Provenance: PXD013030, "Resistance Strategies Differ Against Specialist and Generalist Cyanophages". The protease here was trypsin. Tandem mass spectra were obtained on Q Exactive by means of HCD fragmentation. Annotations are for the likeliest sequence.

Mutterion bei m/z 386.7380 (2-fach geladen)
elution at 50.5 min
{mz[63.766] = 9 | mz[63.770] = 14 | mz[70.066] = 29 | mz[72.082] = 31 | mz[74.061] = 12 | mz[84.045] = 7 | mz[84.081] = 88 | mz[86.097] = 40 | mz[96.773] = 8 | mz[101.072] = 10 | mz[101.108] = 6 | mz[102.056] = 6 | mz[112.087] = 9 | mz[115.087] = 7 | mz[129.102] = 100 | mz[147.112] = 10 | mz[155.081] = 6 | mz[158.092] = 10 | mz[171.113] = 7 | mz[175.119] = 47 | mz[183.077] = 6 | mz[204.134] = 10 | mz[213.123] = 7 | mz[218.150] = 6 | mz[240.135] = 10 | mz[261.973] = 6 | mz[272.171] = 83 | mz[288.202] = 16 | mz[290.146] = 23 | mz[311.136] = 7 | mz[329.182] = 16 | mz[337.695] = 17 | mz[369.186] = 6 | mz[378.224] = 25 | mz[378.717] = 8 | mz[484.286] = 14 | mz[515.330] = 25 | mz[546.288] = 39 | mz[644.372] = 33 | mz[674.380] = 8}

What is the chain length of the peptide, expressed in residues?
7 residues.

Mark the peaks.
72.082 [immonium V]; 84.045 [immonium E-H2O]; 84.081 [immonium K-NH3]; 86.097 [immonium L/I]; 101.108 [a1]; 102.056 [immonium E]; 112.087 [immonium R-NH3]; 158.092 [y1-NH3]; 175.119 [y1]; 240.135 [b2-H2O]; 288.202 [y2]; 378.224 [p-NH3++]; 515.330 [y5]; 644.372 [y6]

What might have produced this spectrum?
KEGAVLR
Reliability: 95%

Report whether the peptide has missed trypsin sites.
Yes, 1: after K1.

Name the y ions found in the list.
y1, y2, y5 and y6.

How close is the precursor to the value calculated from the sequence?
A theoretical m/z of 386.7374 puts the error at +1.5 ppm.

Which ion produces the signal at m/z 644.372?
The identity of the m/z 644.372 peak is y6: the last 6 residues (EGAVLR), charge 1+.